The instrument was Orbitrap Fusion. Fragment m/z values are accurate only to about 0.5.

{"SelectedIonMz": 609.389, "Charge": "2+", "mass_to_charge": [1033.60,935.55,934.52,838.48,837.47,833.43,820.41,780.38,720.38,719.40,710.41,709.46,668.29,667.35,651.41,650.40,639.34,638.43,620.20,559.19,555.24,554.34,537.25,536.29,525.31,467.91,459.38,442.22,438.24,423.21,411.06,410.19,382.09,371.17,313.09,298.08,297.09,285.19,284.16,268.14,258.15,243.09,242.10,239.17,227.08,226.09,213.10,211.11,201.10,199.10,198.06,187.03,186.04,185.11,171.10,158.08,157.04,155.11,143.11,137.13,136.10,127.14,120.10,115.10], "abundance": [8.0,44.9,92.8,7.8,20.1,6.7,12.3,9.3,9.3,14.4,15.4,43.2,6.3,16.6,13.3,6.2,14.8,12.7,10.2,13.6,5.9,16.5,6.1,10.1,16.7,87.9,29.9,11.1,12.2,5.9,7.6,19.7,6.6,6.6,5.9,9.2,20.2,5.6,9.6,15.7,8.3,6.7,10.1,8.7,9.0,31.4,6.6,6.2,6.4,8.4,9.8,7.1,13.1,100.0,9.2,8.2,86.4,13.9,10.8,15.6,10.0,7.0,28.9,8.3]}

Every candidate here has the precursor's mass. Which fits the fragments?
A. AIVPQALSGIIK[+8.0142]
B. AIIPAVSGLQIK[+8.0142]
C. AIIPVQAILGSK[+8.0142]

AIVPQALSGIIK[+8.0142], labeled A.

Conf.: very strong
Peaks accounted for: b2 = 185.11 | y9 = 934.52 | y9++ = 467.91 | a2 = 157.04 | y9 13C = 935.55 | y7 = 709.46 | y8 or b9 = 837.47 | y5 = 525.31 | y2 = 268.14 | y1-H2O = 137.13 | y7 13C = 710.41 | y1 = 155.11 | y6 = 638.43 | b9-NH3 = 820.41 | y4 = 438.24 | b3 = 284.16 | b8 = 780.38 | y10 = 1033.60